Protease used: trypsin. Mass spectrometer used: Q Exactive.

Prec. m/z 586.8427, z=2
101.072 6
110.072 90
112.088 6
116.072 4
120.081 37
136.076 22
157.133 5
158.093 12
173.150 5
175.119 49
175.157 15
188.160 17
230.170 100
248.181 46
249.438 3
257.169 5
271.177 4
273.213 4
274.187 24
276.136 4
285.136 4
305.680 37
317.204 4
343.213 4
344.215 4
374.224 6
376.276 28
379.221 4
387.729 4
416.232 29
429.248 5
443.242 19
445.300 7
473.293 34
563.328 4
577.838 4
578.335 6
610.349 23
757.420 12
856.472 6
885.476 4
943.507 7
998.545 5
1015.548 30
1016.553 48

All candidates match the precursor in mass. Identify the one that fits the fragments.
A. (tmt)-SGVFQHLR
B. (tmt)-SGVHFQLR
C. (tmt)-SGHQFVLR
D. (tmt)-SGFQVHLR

B, (tmt)-SGVHFQLR. For the b and y ions, the match counts are 8 for A, 13 for B, 7 for C and 7 for D.

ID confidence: firm
Identified fragments:
175.119	y1+
563.328	y4+
856.472	y7+
317.204	b1+
374.224	b2+
473.293	b3+
610.349	b4+
305.680	b4++
757.420	b5+
379.221	b5++
885.476	b6+
443.242	b6++
998.545	b7+
158.093	y1-NH3+
271.177	y2-NH3+
445.300	a3+
577.838	p-H2O++
578.335	p-NH3++
276.136	internal-FQ
285.136	internal-HF
101.072	Imm-Q
110.072	Imm-H
112.088	Imm-R-NH3
120.081	Imm-F
230.170	intact tag